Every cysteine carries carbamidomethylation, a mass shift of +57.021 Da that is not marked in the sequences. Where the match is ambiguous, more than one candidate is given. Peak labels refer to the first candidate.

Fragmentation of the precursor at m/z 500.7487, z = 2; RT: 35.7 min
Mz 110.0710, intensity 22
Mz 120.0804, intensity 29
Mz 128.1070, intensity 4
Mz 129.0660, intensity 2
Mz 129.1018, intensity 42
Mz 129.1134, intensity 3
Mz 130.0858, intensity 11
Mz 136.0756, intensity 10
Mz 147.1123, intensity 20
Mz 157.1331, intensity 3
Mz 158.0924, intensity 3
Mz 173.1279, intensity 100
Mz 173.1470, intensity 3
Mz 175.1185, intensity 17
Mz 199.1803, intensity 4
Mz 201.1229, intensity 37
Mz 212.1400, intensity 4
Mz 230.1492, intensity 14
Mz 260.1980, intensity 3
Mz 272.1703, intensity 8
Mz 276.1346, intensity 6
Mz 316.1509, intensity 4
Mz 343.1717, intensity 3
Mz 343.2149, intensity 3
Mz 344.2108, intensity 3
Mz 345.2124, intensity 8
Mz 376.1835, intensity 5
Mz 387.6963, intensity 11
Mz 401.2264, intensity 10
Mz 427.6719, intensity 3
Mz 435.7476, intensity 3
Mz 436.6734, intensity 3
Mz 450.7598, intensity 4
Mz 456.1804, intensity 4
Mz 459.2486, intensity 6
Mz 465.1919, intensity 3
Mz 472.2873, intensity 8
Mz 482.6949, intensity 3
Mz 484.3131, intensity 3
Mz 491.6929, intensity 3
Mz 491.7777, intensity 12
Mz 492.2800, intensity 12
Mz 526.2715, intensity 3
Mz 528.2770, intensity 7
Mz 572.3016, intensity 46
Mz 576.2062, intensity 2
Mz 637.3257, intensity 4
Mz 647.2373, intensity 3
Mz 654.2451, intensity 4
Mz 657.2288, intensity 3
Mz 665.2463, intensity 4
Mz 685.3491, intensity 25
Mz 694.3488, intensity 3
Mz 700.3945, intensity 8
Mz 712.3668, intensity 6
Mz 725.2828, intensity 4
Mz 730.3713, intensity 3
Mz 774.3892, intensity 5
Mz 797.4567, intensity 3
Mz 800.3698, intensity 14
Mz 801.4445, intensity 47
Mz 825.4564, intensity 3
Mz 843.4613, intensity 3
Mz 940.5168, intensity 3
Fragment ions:
y1+	175.1185
y2+	272.1703
y5+	685.3491
y6+	800.3698
b2+	201.1229
b3+	316.1509
y1-NH3+	158.0924
a2+	173.1279
R immonium	129.1134
Suggested sequence: SLDPCRPR [fair, 75%]
Observed mass: 999.483 Da

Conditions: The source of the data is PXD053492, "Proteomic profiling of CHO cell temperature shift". The sample was taken from Cricetulus griseus. Recorded for this sample: strain: CHO-K1 (monoclonal antibody producing); material: cells; medium: SFM-II; treatment: 37 °C (no shift). Proteins were digested with trypsin. Instrument and fragmentation method: Orbitrap Eclipse, HCD.